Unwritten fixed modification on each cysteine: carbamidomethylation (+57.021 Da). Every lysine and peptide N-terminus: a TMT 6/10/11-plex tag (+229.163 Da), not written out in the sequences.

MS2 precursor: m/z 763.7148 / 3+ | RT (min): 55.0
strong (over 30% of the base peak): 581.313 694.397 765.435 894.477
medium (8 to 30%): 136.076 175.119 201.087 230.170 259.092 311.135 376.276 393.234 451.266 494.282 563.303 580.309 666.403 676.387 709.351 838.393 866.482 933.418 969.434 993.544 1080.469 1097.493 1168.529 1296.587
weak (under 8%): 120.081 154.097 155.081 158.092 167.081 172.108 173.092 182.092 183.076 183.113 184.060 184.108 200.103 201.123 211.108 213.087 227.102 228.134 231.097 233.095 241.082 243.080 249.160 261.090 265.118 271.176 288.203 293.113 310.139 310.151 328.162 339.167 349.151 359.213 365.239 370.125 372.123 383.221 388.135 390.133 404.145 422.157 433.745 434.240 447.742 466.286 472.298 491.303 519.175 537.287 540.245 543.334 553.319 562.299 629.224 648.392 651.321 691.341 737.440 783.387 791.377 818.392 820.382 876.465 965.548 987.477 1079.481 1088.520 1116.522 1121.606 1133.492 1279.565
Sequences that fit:
* YTSIAEVQAQMEEEYLR	0.99
Modified residues: only the fixed ones | Formula: C97[13C]4H158N23[15N]O34S | Calculated mass: 2288.1198 Da | Mass error: +1.2 ppm | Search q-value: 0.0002 | Source protein: Striatin-interacting protein 1 (Strip1, G3V8E2) | Species: Rattus norvegicus | Neutral mass: 2288.123 Da
Peak identities:
136.076 → imm Y
158.092 → y1-NH3
172.108 → int(QA-CO)
173.092 → int(AE-CO)
175.119 → y1
183.076 → int(AE-H2O)
183.113 → int(SI-H2O)
200.103 → int(QA)
201.087 → int(AE)
201.123 → int(SI)
228.134 → int(VQ)
230.170 → cleaved tag
231.097 → int(EE-CO)
233.095 → int(ME-CO)
241.082 → int(EE-H2O)
243.080 → int(ME-H2O)
259.092 → int(EE)
261.090 → int(ME)
265.118 → int(EY-CO)
271.176 → y2-NH3
288.203 → y2
293.113 → int(EY)
328.162 → int(QAQ)
365.239 → a1
370.125 → int(EEE-H2O)
372.123 → int(MEE-H2O)
388.135 → int(EEE)
390.133 → int(MEE)
393.234 → b1
404.145 → int(EEY-H2O)
422.157 → int(EEY)
434.240 → y3-NH3
451.266 → y3
466.286 → a2
494.282 → b2
519.175 → int(MEEE)
540.245 → y8-H2O 2+
553.319 → a3
562.299 → y4-H2O
563.303 → b3-H2O
580.309 → y4
581.313 → b3
666.403 → a4
676.387 → b4-H2O
691.341 → y5-H2O
694.397 → b4
709.351 → y5
737.440 → a5
765.435 → b5
820.382 → y6-H2O
838.393 → y6
866.482 → a6
876.465 → b6-H2O
894.477 → b6
965.548 → a7
969.434 → y7
993.544 → b7
1079.481 → y8-H2O
1080.469 → y8-NH3
1097.493 → y8
1121.606 → b8
1168.529 → y9
1279.565 → y10-NH3
1296.587 → y10

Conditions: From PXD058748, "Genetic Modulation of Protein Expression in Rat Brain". The sample comes from Rattus norvegicus. Conditions of this sample: material: whole brain. The sample was digested using trypsin. MS2 spectra: HCD, acquired on Orbitrap Fusion.